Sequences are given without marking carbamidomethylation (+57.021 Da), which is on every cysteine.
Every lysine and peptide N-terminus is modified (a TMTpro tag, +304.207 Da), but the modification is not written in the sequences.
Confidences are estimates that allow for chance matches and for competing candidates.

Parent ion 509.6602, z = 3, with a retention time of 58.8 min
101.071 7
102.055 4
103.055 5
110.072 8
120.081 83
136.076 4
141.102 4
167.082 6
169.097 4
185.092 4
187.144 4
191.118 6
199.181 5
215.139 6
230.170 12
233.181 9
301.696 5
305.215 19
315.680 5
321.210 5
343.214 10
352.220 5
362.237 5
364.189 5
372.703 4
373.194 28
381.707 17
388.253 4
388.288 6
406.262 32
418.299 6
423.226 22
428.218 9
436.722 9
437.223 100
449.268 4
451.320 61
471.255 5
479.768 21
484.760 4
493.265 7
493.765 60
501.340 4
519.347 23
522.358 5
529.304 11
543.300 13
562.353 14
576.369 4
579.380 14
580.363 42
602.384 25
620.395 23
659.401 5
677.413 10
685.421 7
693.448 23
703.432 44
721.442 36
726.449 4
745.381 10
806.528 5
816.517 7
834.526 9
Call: TLTTLLEK
Est. probability: 99%
Formula: C57[13C]14H125N11[15N]4O20
Calculated mass: 1525.9576 Da
Source protein: Exocyst complex component 8 (EXOC8, Q8IYI6)
Protein positions: 161-168
Measured neutral mass: 1525.959 Da
Annotated peaks: 102.055 [E immonium], 305.215 [whole tag], 406.262 [b1], 451.320 [y1], 501.340 [b2-H2O], 519.347 [b2], 562.353 [y2-H2O], 580.363 [y2], 602.384 [b3-H2O], 620.395 [b3], 693.448 [y3], 703.432 [b4-H2O], 721.442 [b4], 806.528 [y4], 816.517 [b5-H2O], 834.526 [b5]

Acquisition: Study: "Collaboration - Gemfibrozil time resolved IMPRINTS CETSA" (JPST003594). The sample was sourced from Homo sapiens. The protein sample was treated with trypsin for digestion. Fragmentation was carried out by HCD, with Q Exactive as the instrument.